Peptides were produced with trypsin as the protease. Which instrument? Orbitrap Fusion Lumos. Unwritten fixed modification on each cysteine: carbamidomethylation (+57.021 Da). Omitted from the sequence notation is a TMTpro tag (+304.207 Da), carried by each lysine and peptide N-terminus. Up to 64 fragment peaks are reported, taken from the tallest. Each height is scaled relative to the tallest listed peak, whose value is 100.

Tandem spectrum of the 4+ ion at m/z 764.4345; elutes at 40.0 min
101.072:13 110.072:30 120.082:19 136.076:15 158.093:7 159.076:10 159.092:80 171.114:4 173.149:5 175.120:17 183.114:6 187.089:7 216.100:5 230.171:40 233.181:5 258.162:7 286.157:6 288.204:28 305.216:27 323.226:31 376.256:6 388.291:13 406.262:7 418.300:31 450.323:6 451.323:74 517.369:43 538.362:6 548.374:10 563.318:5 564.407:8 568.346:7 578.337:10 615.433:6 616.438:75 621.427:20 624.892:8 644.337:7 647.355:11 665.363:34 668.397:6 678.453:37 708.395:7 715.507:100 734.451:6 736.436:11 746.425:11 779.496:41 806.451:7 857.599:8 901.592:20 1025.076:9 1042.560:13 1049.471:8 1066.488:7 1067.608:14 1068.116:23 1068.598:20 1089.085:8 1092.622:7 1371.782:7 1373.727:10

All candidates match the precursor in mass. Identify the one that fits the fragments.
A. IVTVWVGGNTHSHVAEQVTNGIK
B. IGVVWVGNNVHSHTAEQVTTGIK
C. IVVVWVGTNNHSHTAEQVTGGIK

Option C.

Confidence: 0.99
Peak assignments:
Q immonium 101.072
H immonium 110.072
int GT 159.076
W immonium 159.092
int GI 171.114
int TN 216.100
int VW-28 258.162
int VW 286.157
intact tag 305.216
b1 418.300
y1 451.323
b2 517.369
y2 564.407
y8^2+ 568.346
b3 616.438
y3 621.427
y4 678.453
b4 715.507
y5 779.496
b5 901.592
b17^2+ 1089.085